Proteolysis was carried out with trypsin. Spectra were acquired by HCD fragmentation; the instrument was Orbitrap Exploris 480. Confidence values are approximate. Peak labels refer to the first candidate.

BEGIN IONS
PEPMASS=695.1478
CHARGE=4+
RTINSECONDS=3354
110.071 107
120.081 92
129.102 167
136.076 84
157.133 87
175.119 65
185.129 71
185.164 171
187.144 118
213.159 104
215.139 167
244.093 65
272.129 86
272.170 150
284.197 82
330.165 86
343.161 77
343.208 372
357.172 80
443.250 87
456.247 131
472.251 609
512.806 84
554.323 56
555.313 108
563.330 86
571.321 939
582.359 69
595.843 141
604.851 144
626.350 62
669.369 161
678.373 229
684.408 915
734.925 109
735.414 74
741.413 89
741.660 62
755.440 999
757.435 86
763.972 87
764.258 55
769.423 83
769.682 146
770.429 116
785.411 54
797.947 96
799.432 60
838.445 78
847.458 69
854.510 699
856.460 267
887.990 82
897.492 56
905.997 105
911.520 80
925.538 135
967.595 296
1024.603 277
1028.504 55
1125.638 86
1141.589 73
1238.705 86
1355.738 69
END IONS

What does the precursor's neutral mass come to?
It comes to 2776.562 Da, via (m/z − 1.00728) × 4.

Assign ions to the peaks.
{"175.12": "y1", "272.17": "y2", "343.21": "y3", "472.25": "y4", "571.32": "y5", "684.41": "y6", "755.44": "y7", "854.51": "y8", "967.60": "y9", "1238.71": "y12", "215.14": "b2", "330.17": "b3", "443.25": "b4", "925.54": "b9", "1024.60": "b10", "512.81": "b10²⁺", "1125.64": "b11", "563.33": "b11²⁺", "1355.74": "b13", "678.37": "b13²⁺", "734.93": "b14²⁺", "770.43": "b15²⁺", "856.46": "b17²⁺", "906.00": "b18²⁺", "554.32": "b5-NH3", "604.85": "b12-H2O²⁺", "669.37": "b13-H2O²⁺", "847.46": "b17-H2O²⁺", "897.49": "b18-NH3²⁺", "187.14": "a2", "157.13": "internal LA-CO", "185.13": "internal LA", "185.16": "internal VI-CO", "213.16": "internal VI", "244.09": "internal AGD", "284.20": "internal IVA", "343.16": "internal AGDV"}

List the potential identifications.
ITDLKLPSGVTTELAGDVIVAIVEAPR
P(correct): 0.99

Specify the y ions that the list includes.
y1, y2, y3, y4, y5, y6, y7, y8, y9 and y12.

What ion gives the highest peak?
The signal at m/z 755.440 corresponds to y7, namely the last 7 residues (AIVEAPR), charge 1+.